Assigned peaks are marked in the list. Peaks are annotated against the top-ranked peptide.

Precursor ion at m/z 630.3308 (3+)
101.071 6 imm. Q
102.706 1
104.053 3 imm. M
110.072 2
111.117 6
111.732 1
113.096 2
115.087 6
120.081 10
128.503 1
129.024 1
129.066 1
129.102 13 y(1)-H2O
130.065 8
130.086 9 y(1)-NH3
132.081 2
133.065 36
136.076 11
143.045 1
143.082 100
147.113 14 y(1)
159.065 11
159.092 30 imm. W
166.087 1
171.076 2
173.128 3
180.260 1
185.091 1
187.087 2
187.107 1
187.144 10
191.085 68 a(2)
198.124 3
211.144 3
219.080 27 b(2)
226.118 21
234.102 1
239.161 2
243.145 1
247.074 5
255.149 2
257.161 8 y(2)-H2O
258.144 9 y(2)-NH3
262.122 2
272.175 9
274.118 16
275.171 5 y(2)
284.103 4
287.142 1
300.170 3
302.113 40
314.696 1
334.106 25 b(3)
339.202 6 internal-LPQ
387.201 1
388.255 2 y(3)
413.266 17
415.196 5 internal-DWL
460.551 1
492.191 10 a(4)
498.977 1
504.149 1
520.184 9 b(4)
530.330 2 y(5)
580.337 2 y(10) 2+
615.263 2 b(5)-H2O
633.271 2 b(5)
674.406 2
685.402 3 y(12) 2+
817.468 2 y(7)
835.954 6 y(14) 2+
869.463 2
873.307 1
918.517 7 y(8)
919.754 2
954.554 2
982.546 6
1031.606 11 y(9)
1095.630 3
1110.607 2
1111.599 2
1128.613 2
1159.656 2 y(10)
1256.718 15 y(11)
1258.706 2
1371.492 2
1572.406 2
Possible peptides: {"SMDWLPQLTMRAAIQK": 0.99}
Modified residues: none
Share of listed intensity explained: 44%
Bonds covered: 12 of 15

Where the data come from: Sampled organism(s): Homo sapiens. The study develops a proteomic method to map SUMO2 modification sites on a proteome-wide scale. Human cells expressing 6His-tagged SUMO2 with a T90K mutation were used; SUMO2-conjugated proteins were purified and digested, and diGly-lysine remnant peptides were immunoprecipitated and analysed by LC-MS/MS, with heat shock among the conditions. These are HCD spectra.